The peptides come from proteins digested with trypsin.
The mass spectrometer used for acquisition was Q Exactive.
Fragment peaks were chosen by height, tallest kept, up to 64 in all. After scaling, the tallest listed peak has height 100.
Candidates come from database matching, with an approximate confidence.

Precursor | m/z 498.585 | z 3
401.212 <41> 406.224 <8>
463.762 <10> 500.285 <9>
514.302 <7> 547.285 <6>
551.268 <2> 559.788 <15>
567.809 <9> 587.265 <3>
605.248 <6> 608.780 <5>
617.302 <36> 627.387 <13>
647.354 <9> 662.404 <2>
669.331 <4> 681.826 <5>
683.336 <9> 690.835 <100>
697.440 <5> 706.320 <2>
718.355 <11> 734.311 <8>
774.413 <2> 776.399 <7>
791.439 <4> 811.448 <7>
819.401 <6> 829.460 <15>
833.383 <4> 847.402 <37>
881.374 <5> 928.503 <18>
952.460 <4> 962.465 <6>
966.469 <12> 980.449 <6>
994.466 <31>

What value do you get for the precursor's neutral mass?
From (m/z − 1.00728) × 3 we get 1492.733 Da.

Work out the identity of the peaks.
  401.212 y3
  500.285 y4
  647.354 y5
  776.399 y6
  962.465 y8
  559.788 y9^2
  617.302 y10^2
  690.835 y11^2
  718.355 b6
  847.402 b7
  994.466 b8
  551.268 y9-NH3^2
  608.780 y10-NH3^2
  681.826 y11-H2O^2
  819.401 a7
  966.469 a8

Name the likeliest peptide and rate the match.
1. IFDRADEFVPER | firm, 99%

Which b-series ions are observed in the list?
b6, b7 and b8.

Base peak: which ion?
Identity of m/z 690.835: y11^2 - the last 11 residues (FDRADEFVPER), charge 2+.

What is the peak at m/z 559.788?
You are looking at y9^2 at m/z 559.788, which corresponds to the last 9 residues (RADEFVPER), charge 2+.